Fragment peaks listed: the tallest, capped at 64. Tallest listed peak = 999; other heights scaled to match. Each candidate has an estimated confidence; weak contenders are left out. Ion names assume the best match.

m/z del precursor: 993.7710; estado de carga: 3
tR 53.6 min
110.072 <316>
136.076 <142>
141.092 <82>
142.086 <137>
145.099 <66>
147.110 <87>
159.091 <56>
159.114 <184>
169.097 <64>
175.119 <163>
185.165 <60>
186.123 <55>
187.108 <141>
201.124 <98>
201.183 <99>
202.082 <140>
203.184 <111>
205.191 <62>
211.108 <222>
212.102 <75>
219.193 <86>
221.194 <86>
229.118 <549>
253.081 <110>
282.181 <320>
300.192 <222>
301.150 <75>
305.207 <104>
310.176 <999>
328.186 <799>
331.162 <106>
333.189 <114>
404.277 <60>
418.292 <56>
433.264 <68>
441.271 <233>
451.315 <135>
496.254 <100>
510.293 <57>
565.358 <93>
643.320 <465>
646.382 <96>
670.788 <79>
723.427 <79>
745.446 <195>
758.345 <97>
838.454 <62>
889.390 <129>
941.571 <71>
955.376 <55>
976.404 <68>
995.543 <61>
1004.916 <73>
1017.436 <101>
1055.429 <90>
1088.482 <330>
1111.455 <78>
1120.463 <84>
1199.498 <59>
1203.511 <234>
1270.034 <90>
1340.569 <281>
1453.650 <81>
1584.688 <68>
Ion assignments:
- 310.176: b3-H2O
- 328.186: b3
- 229.118: b2
- 643.320: y5
- 1088.482: y9
- 110.072: Imm-H
- 1340.569: y11
- 1203.511: y10
- 441.271: b4
- 300.192: a3
- 211.108: b2-H2O
- 159.114: internal SV-CO
- 175.119: y1
- 136.076: Imm-Y
- 187.108: internal SV
- 202.082: internal SN
- 142.086: b1
- 889.390: y7
- 333.189: y3
- 1017.436: y8
- 496.254: y4
- 201.124: a2
- 758.345: y6
- 1270.034: y22++
- 1453.650: y12
- 670.788: y11++
- 1111.455: y19-NH3++
- 301.150: internal SNV
- 1004.916: y17++
- 1584.688: y13
- 976.404: y16++
- 169.097: internal SV-H2O
- 510.293: b5-H2O
Leading candidate: (ac)-VSVISNVETGHDDMIHDAQMDFYGTR
Estimated confidence: 0.90
Also possible: nothing close
Mods: acetylation on the N-terminus; Elemental formula: C126H191N35O45S2; Mass error: -8.8 ppm; Protein: Protein SEC13 homolog (C7M84_022506, A0A423U6J3); Position in protein: 2-27; Neutral mass: 2978.291 Da; Order not shown by the fragments: S5-T9, H11-D13, G24-T25

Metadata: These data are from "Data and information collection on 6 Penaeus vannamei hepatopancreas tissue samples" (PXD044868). This sample is of Penaeus vannamei origin. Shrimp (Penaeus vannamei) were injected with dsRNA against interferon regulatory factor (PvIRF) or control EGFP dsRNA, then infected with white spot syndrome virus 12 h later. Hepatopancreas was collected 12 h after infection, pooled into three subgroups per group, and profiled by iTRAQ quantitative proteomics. Conditions of this sample: material: hepatopancreas; treatment: white spot syndrome virus infection; time: 12 h post infection. For digestion, trypsin was used. Which instrument? Q Exactive HF.